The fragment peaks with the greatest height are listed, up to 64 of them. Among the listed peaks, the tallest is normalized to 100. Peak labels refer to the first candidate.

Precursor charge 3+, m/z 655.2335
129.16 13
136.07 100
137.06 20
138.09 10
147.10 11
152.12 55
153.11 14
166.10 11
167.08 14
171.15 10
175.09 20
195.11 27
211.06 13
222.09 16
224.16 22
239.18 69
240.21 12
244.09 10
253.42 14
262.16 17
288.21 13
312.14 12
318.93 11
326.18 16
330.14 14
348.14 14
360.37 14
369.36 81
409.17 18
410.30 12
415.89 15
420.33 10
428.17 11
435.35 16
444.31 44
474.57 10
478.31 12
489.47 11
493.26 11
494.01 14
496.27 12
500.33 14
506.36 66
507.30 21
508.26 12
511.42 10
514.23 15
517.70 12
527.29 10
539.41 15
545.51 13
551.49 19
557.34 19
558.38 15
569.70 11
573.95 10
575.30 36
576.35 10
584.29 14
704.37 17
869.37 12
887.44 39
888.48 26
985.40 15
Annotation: 175.09 = y1; 262.16 = y2; 506.36 = y4; 239.18 = b2; 326.18 = b3; 514.23 = b5; 575.30 = y5-H3PO4; 704.37 = y6-H3PO4; 985.40 = y9-H3PO4; 493.26 = y9-H3PO4++; 496.27 = b5-H2O; 409.17 = y3 or b4-H2O; 507.30 = y4 iso1; 576.35 = y5-H3PO4 iso1
Call: THSTSS[Phospho]SIGS[Phospho]GES[Phospho]PFSR 45%; alternatively THSTSSS[Phospho]IGS[Phospho]GES[Phospho]PFSR 30%; alternatively THSTS[Phospho]SSIGS[Phospho]GES[Phospho]PFSR 10%
The site of the modification is ambiguous.
Protein's organism: Mus musculus

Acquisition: Taxon: Mus musculus. Instrument | Orbitrap Fusion Lumos. MS2 resolution: low (0.5 m/z tolerance).